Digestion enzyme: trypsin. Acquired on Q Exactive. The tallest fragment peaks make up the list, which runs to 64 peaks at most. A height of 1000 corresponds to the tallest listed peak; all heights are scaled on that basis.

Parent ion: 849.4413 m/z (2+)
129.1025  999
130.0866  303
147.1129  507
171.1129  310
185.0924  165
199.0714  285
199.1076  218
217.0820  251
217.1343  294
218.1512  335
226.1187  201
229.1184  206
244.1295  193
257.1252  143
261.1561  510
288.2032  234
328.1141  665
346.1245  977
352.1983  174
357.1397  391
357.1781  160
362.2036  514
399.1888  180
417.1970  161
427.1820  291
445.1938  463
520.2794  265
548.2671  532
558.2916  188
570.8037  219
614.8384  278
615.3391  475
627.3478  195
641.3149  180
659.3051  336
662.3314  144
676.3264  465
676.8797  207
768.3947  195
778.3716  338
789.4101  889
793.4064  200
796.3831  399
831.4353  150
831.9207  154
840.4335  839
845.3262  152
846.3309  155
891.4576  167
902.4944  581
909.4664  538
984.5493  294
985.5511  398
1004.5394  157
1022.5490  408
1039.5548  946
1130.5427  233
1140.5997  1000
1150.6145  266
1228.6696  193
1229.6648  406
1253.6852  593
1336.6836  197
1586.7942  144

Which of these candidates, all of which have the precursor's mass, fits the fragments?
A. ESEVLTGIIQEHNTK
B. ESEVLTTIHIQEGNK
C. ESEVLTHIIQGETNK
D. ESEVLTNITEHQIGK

Answer: C (ESEVLTHIIQGETNK). Counting the matched b and y ions gives 13 for A, 12 for B, 22 for C and 11 for D.

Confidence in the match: 0.99
Matched peaks: y1-H2O (129.1025), y1-NH3 (130.0866), y1 (147.1129), b2-H2O (199.0714), b2 (217.0820), internal EV (229.1184), y2-NH3 (244.1295), y2 (261.1561), b3-H2O (328.1141), b3 (346.1245), internal LTH (352.1983), y3 (362.2036), a4 (417.1970), b4-H2O (427.1820), b4 (445.1938), y9^2 (520.2794), y5 (548.2671), y10^2 (570.8037), y11^2 (627.3478), b6-H2O (641.3149), y6-NH3 (659.3051), y6 (676.3264), y12^2 (676.8797), b7-H2O (778.3716), y7 (789.4101), b7 (796.3831), parent-H2O^2 (840.4335), b8-H2O (891.4576), y8 (902.4944), b8 (909.4664), b9-H2O (1004.5394), b9 (1022.5490), y9 (1039.5548), y10 (1140.5997), b10 (1150.6145), y11 (1253.6852), b12 (1336.6836)